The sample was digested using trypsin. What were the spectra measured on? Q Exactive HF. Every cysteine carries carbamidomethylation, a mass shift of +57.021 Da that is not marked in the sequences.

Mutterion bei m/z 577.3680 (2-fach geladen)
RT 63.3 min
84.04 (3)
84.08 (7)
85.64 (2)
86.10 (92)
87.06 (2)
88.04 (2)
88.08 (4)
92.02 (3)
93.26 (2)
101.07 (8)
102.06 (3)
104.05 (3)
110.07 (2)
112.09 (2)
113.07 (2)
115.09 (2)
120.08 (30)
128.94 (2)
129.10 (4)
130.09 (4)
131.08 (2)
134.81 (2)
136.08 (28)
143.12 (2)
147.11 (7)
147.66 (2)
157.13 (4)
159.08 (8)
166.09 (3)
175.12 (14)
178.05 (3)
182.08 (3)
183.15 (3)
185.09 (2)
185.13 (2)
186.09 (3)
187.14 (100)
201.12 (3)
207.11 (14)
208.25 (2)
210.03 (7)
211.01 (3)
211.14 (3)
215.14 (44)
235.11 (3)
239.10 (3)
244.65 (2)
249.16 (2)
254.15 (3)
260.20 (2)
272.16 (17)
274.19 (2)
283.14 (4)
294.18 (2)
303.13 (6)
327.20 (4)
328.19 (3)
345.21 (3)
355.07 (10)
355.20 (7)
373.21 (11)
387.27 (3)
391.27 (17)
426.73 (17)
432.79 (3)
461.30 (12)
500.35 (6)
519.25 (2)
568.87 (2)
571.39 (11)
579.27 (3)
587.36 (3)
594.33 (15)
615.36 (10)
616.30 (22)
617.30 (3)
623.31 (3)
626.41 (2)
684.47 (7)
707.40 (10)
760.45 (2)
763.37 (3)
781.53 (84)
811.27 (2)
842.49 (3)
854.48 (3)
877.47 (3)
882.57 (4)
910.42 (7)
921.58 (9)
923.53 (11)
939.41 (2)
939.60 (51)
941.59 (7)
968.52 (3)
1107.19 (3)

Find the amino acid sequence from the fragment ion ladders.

For the precursor at m/z 577.3680 in charge state 2+, the neutral mass is 1152.721 Da.

In the y series, reading runs from the C-terminus and begins at water plus a proton (19.018):
y1 175.12: +156.10 = R
y2 274.19: +99.07 = V
y3 387.27: +113.08 = L/I
y4 500.35: +113.08 = L/I
y5 571.39: +71.04 = A
y6 684.47: +113.08 = L/I
y7 781.53: +97.06 = P
y8 882.57: +101.04 = T
y9 939.60: +57.03 = G
End of the y ladder to MH+: 214.13 = a gap consistent with L/I + T

b series, reading in from the N-terminus, initial value a proton (1.007):
b2 215.14: +214.13 = a gap consistent with L/I + T
b3 272.16: +57.02 = G
b4 373.21: +101.05 = T

So far the sequence reads <214.13>GTPLALLVR, with masses in place of the unread parts. L is written for L/I.

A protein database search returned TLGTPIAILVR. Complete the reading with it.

- TL: calculated 214.132, observed 214.13
The peptide's calculated mass is 1152.723 Da.

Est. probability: 99%
Assigned peaks:
86.10,Imm-L/I
112.09,Imm-R-NH3
131.08,internal GT-CO
157.13,internal IA-CO
159.08,internal GT
175.12,y1
183.15,internal PI-CO
185.13,internal IA
187.14,a2
211.14,internal PI
215.14,b2
254.15,b3-H2O
272.16,b3
274.19,y2
345.21,a4
355.20,b4-H2O
373.21,b4
387.27,y3
391.27,y7²⁺
432.79,y8-H2O²⁺
461.30,y9-H2O²⁺
500.35,y4
571.39,y5
684.47,y6
781.53,y7
882.57,y8
921.58,y9-H2O
939.60,y9